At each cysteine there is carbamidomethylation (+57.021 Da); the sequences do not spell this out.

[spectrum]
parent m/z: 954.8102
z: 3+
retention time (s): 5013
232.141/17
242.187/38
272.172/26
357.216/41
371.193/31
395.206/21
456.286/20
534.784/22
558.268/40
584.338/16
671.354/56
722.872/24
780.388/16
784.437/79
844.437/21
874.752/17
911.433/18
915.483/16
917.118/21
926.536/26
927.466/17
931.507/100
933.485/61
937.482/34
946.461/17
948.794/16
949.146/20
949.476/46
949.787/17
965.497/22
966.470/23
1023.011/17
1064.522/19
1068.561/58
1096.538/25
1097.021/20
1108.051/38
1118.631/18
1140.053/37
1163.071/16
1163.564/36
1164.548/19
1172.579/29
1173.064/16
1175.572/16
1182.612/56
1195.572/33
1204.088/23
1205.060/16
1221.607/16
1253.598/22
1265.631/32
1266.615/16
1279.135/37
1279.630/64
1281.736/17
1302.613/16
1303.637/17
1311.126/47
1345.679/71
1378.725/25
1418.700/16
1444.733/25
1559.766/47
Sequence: LKDVQSM(+15.99)DELKDVYNHFLLYYGR - almost certain
Mods: oxidation on M7
Elemental formula: C130H196N32O39S
Mass error: +1.0 ppm
Intensity explained: 68%
Bonds covered: 19 of 22
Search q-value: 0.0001
Protein match: Transcription elongation factor SPT6 (SUPT6H, Q7KZ85)
Location: 451-473
Residues the ladder does not order: S6-M7, E9-L10, G22-R23
Peak assignments: 931.507 (y7); 784.437 (y6); 1345.679 (y10); 933.485 (prec-CH4SO³⁺); 1068.561 (y8); 1182.612 (y9); 671.354 (y5); 1311.126 (y21²⁺); 1559.766 (y12); 949.476 (prec-NH3³⁺ iso1); 357.216 (b3); 558.268 (y4); 1108.051 (y18-CH4SO²⁺); 242.187 (b2); 1140.053 (y18²⁺); 1195.572 (y19-NH3²⁺); 1096.538 (b18²⁺); 1444.733 (y11); 722.872 (y11²⁺); 1204.088 (y19²⁺); 966.470 (b16²⁺); 534.784 (y8²⁺); 965.497 (y15²⁺); 1253.598 (y20²⁺); 395.206 (y3); 844.437 (y13²⁺); 917.118 (y22³⁺); 456.286 (b4); 949.146 (prec-NH3³⁺); 1303.637 (b11); 1023.011 (y16²⁺); 232.141 (y2); 780.388 (y12²⁺); 1418.700 (b12); 584.338 (b5); 1302.613 (y21-NH3²⁺); 1221.607 (y20-CH4SO²⁺); 1175.572 (b10); 948.794 (prec-H2O³⁺)

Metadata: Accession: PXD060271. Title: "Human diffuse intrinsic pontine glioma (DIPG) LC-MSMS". Sample from Homo sapiens. Sample conditions: material: cells; extract: anti-Flag immunoprecipitation. Protein cleavage by trypsin. The instrument was Q Exactive HF, and the fragmentation method was HCD.